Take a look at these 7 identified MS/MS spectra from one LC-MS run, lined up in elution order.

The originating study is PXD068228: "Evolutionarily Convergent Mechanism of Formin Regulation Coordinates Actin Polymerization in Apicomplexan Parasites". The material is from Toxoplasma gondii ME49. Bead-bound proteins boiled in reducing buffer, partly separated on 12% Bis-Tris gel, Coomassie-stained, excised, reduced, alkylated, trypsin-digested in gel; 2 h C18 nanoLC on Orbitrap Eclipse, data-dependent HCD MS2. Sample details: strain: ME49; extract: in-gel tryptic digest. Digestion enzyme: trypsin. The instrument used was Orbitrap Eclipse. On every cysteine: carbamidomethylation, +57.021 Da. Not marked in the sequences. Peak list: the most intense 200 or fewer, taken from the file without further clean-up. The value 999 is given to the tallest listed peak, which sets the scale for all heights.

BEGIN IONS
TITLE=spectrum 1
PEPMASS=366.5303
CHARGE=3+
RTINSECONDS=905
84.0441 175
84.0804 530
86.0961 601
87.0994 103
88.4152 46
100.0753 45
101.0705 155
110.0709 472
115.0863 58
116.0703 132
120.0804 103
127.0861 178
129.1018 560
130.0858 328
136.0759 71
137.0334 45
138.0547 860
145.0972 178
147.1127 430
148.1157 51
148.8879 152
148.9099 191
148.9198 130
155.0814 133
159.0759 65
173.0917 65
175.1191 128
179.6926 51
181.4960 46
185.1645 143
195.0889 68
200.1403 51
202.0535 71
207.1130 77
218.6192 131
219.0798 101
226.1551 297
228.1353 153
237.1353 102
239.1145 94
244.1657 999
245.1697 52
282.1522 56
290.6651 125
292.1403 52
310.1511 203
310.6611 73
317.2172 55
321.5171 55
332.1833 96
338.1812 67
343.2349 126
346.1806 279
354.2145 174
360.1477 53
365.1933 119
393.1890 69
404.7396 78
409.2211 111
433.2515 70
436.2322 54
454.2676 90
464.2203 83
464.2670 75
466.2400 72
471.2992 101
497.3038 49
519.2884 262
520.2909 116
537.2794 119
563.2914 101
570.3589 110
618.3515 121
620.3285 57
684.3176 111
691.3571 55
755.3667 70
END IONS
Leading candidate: AM[Oxidation]ATHVQVPK
Estimated probability: 0.99
Annotated peaks:
y_2+ 244.1657
y_1-H2O+ 129.1018
imm. K-NH3 84.0804
imm. H 110.0709
y_1+ 147.1127
y_1-NH3+ 130.0858
y_2-H2O+ 226.1551
internal ATH 310.1511
imm. Q-NH3 84.0441
y_6++ 354.2145
imm. Q 101.0705
b_2-CH4SO+ 155.0814
y_3+ 343.2349
internal HVQ 365.1933
internal ATHV 409.2211
y_5+ 570.3589
b_6-CH4SO+ 563.2914
y_4+ 471.2992
b_2+ 219.0798
y_4-NH3+ 454.2676
y_7++ 404.7396
internal THVQ 466.2400
internal THV 338.1812
b_7-CH4SO+ 691.3571
internal ATH-H2O 292.1403
y_2+ iso1 245.1697
y_1+ iso1 148.1157

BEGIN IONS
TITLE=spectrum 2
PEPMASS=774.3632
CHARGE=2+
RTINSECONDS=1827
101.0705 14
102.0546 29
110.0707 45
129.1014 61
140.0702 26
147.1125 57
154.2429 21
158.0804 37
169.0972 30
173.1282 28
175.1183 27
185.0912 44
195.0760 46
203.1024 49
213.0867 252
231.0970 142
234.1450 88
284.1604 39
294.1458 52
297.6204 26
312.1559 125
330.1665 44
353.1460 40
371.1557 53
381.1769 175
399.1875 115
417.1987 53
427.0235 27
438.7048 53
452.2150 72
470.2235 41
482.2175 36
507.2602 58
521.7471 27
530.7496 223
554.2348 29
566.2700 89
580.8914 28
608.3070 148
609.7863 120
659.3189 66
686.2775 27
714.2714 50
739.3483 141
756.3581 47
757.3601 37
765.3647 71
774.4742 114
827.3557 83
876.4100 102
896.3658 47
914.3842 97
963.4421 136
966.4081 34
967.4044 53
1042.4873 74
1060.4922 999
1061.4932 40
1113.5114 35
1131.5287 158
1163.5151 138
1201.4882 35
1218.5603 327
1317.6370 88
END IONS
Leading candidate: ETVSAPSHMTCLSK
Estimated probability: 0.99
Annotated peaks:
y_9+ 1060.4922
y_11+ 1218.5603
b_2-H2O+ 213.0867
y_9++ 530.7496
y_10+ 1131.5287
y_5+ 608.3070
b_2+ 231.0970
y_6+ 739.3483
y_8+ 963.4421
b_3-H2O+ 312.1559
y_11++ 609.7863
b_4-H2O+ 399.1875
y_7+ 876.4100
y_10++ 566.2700
y_2+ 234.1450
y_12+ 1317.6370
y_9-H2O+ 1042.4873
precursor-H2O++ 765.3647
y_12++ 659.3189
y_1-H2O+ 129.1014
y_4+ 507.2602
y_1+ 147.1125
y_7++ 438.7048
b_4+ 417.1987
internal PSHMTC 714.2714
a_2+ 203.1024
imm. H 110.0707
b_3+ 330.1665
internal PS 185.0912
b_5-H2O+ 470.2235
y_9+ iso1 1061.4932
y_10-H2O+ 1113.5114
b_11+ 1201.4882
internal AP 169.0972
a_1+ 102.0546
y_9-H2O++ 521.7471

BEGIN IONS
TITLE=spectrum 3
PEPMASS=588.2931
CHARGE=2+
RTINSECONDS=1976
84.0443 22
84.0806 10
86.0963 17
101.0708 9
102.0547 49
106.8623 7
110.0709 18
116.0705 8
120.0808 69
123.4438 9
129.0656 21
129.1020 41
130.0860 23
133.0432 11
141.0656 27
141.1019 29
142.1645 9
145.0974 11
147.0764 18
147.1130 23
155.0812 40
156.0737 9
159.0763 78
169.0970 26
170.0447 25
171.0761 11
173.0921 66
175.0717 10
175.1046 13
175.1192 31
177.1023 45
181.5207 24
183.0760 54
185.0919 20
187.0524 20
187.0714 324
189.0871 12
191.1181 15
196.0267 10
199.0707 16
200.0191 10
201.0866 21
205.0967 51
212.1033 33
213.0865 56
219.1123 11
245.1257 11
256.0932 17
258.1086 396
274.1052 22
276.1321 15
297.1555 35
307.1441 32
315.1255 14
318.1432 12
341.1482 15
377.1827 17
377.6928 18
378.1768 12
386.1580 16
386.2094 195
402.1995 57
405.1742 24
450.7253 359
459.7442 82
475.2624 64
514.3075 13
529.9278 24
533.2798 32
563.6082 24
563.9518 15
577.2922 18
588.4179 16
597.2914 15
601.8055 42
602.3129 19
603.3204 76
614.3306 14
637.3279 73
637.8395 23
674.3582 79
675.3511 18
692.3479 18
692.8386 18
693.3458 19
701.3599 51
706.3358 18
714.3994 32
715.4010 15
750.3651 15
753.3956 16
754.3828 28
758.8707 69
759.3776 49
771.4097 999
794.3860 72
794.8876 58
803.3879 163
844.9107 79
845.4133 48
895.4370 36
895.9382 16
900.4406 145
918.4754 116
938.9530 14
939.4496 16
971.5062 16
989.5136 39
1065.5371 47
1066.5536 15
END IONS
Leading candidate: DAAFPAQGGVSR
Estimated probability: 0.99
Annotated peaks:
y_8+ 771.4097
b_3+ 258.1086
b_2+ 187.0714
y_8++ 386.2094
y_9+ 918.4754
y_9++ 459.7442
y_7+ 674.3582
a_2+ 159.0763
y_6+ 603.3204
imm. F 120.0808
y_5+ 475.2624
y_10+ 989.5136
internal PAQ 297.1555
y_1+ 175.1192
internal PA-CO 141.1019
y_8-NH3+ 754.3828
internal PA 169.0970
b_4+ 405.1742
imm. Q-NH3 84.0443
y_8-NH3++ 377.6928
a_4+ 377.1827
y_10-H2O+ 971.5062
y_8-H2O+ 753.3956
internal AF-CO 191.1181
y_2-NH3+ 245.1257
internal AF 219.1123
imm. Q 101.0708

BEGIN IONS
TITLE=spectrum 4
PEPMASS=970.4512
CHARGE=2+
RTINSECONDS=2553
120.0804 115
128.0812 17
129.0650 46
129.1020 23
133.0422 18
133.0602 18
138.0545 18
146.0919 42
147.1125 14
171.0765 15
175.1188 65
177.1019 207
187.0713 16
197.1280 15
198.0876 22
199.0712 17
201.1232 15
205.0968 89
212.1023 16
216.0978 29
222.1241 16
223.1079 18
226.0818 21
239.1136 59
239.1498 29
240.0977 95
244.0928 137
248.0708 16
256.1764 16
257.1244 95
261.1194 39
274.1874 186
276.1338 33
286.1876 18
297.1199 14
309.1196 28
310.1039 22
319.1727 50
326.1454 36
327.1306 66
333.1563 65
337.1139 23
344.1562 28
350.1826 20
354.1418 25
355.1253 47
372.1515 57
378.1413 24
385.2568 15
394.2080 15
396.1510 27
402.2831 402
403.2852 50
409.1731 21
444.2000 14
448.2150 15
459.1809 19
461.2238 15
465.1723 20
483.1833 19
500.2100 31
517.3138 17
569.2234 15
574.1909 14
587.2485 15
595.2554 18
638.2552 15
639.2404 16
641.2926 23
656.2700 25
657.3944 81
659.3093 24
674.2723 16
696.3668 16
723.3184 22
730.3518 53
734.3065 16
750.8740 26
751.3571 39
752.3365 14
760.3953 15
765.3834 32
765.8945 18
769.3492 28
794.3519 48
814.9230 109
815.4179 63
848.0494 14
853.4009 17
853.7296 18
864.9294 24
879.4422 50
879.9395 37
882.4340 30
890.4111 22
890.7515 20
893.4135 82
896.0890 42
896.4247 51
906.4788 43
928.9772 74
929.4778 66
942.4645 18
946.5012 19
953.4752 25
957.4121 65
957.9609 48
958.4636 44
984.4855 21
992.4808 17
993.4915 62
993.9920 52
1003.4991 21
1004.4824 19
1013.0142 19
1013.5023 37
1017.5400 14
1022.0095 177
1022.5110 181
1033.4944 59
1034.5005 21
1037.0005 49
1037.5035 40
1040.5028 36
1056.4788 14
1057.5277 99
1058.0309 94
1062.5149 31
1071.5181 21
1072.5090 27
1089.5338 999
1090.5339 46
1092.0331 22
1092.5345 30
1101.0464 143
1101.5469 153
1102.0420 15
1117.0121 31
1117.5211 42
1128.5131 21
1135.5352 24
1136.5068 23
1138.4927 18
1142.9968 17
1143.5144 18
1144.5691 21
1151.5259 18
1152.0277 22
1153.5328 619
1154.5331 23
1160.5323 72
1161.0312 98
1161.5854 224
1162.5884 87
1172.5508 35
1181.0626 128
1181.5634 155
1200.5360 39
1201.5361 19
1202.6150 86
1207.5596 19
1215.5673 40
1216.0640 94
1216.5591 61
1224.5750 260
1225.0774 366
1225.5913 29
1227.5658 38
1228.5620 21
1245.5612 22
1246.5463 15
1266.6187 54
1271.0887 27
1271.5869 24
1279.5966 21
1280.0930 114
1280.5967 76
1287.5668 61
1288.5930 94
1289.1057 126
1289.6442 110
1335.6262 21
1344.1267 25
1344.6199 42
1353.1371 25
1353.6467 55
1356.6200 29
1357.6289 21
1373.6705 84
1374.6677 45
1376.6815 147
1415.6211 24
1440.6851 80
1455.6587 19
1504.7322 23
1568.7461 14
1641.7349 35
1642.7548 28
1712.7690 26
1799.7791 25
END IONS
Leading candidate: GADQQSSIPVYAQM[Oxidation]EGSR
Estimated probability: 0.90
Annotated peaks:
y_10-CH4SO+ 1089.5338
y_10+ 1153.5328
y_13-CH4SO+ 1376.6815
b_3+ 244.0928
y_12-CH4SO+ 1289.6442
y_11-CH4SO+ 1202.6150
y_8-CH4SO+ 893.4135
y_13+ 1440.6851
y_1+ 175.1188
y_8+ 957.4121
b_4+ 372.1515
y_12+ 1353.6467
y_11+ 1266.6187
y_7-CH4SO+ 730.3518
y_3+ 319.1727
y_7+ 794.3519
b_4-NH3+ 355.1253
y_10-CH4SO+ iso1 1090.5339
b_2+ 129.0650
b_5+ 500.2100
a_3+ 216.0978
b_8-H2O+ 769.3492
a_4+ 344.1562
b_7-H2O+ 656.2700
b_4-H2O+ 354.1418
y_6-CH4SO+ 659.3093
y_10+ iso1 1154.5331
y_14-CH4SO+ 1504.7322
y_10-NH3+ 1136.5068
y_12-H2O+ 1335.6262
b_3-H2O+ 226.0818
b_5-NH3+ 483.1833
y_5+ 595.2554
y_9-CH4SO+ 992.4808
b_7+ 674.2723
y_4+ 448.2150
b_6+ 587.2485
y_9+ 1056.4788
y_14+ 1568.7461

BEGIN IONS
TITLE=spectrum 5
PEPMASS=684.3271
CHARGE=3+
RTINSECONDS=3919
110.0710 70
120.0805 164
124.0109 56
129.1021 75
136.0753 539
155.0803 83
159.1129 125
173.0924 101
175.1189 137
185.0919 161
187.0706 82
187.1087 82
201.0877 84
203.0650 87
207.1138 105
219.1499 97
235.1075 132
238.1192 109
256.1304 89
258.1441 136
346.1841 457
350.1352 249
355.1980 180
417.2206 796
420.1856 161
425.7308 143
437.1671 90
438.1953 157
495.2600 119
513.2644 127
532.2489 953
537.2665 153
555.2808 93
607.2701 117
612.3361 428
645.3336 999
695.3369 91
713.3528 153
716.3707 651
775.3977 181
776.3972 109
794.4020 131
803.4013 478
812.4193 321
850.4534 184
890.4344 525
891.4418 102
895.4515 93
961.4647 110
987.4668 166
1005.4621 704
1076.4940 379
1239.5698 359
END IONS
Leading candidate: EAPSAVTGVYADSSALDAGGGR
Estimated probability: 0.99
Annotated peaks:
y_7+ 645.3336
y_6+ 532.2489
y_5+ 417.2206
y_11+ 1005.4621
y_8+ 716.3707
imm. Y 136.0753
y_10+ 890.4344
y_9+ 803.4013
y_4+ 346.1841
y_12+ 1076.4940
y_13+ 1239.5698
b_9+ 812.4193
internal YAD 350.1352
internal PSAV 355.1980
internal PS 185.0919
b_5-H2O+ 438.1953
b_6-H2O+ 537.2665
b_8+ 713.3528
y_1+ 175.1189
internal SAV 258.1441
internal YA 235.1075
b_9-H2O+ 794.4020
internal PSAVTG 513.2644
y_21++ 961.4647
internal APS-H2O 238.1192
internal YA-CO 207.1138
y_10+ iso1 891.4418
a_2+ 173.0924
b_6+ 555.2808
b_8-H2O+ 695.3369
internal YADS 437.1671
internal APS 256.1304
internal DS 203.0650
b_2+ 201.0877
internal AD 187.0706

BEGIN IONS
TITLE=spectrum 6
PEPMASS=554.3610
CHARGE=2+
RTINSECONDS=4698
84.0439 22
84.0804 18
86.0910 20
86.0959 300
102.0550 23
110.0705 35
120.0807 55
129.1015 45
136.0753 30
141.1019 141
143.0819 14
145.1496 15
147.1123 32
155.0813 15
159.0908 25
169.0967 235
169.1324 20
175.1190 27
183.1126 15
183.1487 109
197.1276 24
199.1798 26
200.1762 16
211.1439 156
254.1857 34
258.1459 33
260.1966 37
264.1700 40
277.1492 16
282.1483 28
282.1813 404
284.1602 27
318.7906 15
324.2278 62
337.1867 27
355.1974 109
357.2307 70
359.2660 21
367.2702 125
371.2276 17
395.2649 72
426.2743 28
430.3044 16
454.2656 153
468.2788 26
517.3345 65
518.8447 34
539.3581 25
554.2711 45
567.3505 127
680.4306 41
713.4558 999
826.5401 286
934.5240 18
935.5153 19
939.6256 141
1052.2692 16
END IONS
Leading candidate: APIIPVSAVLK
Estimated probability: 0.99
Annotated peaks:
y_7+ 713.4558
b_3+ 282.1813
imm. L/I 86.0959
y_8+ 826.5401
b_2+ 169.0967
internal PI 211.1439
internal PVSAV 454.2656
y_9+ 939.6256
a_2+ 141.1019
internal PVSAVL 567.3505
a_4+ 367.2702
internal PI-CO 183.1487
internal PVSA 355.1974
b_4+ 395.2649
y_7++ 357.2307
y_5+ 517.3345
internal PII 324.2278
y_1-H2O+ 129.1015
b_3-H2O+ 264.1700
y_2+ 260.1966
a_3+ 254.1857
y_10++ 518.8447
internal VSA 258.1459
y_1+ 147.1123
internal PVS 284.1602
internal PV 197.1276
y_3+ 359.2660
internal PV-CO 169.1324
imm. K-NH3 84.0804
internal SAVL 371.2276
y_4+ 430.3044

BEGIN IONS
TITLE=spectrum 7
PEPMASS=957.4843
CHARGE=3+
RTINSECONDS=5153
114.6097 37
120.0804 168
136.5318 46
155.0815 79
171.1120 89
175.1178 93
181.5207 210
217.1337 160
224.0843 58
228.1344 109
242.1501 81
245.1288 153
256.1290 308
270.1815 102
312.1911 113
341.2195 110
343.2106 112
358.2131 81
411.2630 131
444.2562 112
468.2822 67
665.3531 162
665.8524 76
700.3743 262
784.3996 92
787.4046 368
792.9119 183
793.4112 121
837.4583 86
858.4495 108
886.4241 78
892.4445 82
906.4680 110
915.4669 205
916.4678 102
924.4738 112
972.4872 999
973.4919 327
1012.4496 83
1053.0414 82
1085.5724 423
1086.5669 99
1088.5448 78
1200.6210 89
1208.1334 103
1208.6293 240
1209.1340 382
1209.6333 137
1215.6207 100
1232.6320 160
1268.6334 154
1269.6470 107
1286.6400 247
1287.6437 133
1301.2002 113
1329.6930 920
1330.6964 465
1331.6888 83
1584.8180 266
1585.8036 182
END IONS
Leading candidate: TPLVGPGGSASFGSAPGTPFLGGASGAQTPAR
Estimated probability: 0.99
Annotated peaks:
y_11+ 972.4872
y_14+ 1329.6930
y_14+ iso1 1330.6964
y_12+ 1085.5724
y_8+ 787.4046
y_11+ iso1 973.4919
internal SAP 256.1290
y_17+ 1584.8180
y_7+ 700.3743
b_15+ 1286.6400
y_10+ 915.4669
y_17++ 792.9119
imm. F 120.0804
y_14++ 665.3531
internal PF-CO 217.1337
y_13+ 1232.6320
b_15-H2O+ 1268.6334
internal PF 245.1288
b_15+ iso1 1287.6437
b_4+ 411.2630
y_17++ iso1 793.4112
b_3+ 312.1911
b_11+ 924.4738
y_3+ 343.2106
y_4+ 444.2562
b_11-H2O+ 906.4680
internal LGG 228.1344
y_9+ 858.4495
b_15-H2O+ iso1 1269.6470
internal LVG 270.1815
y_10+ iso1 916.4678
b_14+ 1215.6207
y_12+ iso1 1086.5669
y_1+ 175.1178
y_17-NH3++ 784.3996
a_2+ 171.1120
b_10+ 837.4583
y_14+ iso2 1331.6888
y_23++ 1053.0414
internal PFL 358.2131
internal GP 155.0815
y_14++ iso1 665.8524
b_5+ 468.2822